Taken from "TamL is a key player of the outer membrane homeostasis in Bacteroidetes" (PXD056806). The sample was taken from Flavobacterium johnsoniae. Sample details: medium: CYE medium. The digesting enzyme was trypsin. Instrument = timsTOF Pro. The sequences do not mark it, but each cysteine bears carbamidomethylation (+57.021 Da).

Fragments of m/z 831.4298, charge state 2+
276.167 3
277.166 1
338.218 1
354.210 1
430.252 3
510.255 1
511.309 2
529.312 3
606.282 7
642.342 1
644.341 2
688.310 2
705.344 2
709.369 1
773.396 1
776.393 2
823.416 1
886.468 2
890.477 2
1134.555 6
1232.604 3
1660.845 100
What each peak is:
- y2, 276.167
- y5, 606.282
- y6, 705.344
- y7, 776.393
- y11, 1232.604
- y13(2+), 709.369
- b4, 430.252
- b5, 529.312
- b6, 644.341
- b7, 773.396
- b8, 886.468
- b5-H2O, 511.309
Best hit: MLGKVDELAVNTDTR, very strong, 99%
Modifications: none | Monoisotopic mass: 1660.8454 Da | Explained intensity: 21% | Backbone bonds with an ion: 9 of 14 | Protein match: Transcription termination/antitermination protein NusG (nusG, A0A1M5U8Q4) | Measured neutral mass: 1660.845 Da | Residues the ladder does not order: M1-L2, G3-K4, N11-D13, T14-R15